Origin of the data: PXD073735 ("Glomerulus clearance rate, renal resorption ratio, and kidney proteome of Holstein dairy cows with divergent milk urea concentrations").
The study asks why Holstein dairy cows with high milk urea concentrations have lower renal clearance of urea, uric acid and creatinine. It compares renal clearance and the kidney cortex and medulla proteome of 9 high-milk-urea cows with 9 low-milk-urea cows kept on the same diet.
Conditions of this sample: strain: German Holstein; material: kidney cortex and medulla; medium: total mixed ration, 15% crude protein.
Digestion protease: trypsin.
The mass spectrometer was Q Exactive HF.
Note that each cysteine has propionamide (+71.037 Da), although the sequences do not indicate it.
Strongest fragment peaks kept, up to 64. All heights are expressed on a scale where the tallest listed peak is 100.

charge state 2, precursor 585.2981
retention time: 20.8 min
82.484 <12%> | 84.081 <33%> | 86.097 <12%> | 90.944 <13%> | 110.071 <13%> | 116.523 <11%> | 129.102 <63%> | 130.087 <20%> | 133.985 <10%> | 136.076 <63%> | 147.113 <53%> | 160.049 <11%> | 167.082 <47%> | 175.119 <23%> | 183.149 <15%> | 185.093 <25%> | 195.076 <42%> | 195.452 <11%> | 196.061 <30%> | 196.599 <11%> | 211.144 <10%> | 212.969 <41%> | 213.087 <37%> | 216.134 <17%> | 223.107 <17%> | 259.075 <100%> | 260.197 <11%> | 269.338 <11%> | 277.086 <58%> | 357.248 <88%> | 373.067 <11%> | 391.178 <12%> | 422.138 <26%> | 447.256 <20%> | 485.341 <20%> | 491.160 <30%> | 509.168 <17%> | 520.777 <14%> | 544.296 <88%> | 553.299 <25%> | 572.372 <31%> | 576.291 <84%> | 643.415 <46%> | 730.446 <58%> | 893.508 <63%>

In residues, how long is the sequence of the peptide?
The peptide is 10 residues long.

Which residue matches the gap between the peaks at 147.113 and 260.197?
The distance between the peaks is 113.084, which fits the residue mass of leucine or isoleucine (L/I), 113.084.

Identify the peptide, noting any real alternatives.
EM[Oxidation]YSASKPLK
Confidence: 0.99

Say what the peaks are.
84.081: K-NH3 immonium | 86.097: L/I immonium | 129.102: y1-H2O | 130.087: y1-NH3 | 136.076: Y immonium | 147.113: y1 | 183.149: int. PL-CO | 211.144: int. PL | 213.087: b2-CH4SO | 216.134: int. SK | 259.075: b2-H2O | 260.197: y2 | 277.086: b2 | 357.248: y3 | 422.138: b3-H2O | 447.256: y8++ | 485.341: y4 | 509.168: b4-H2O | 520.777: y9++ | 553.299: parent-CH4SO++ | 572.372: y5 | 576.291: parent-H2O++ | 643.415: y6 | 730.446: y7 | 893.508: y8

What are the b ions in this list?
b2.

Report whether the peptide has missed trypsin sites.
Count: 0.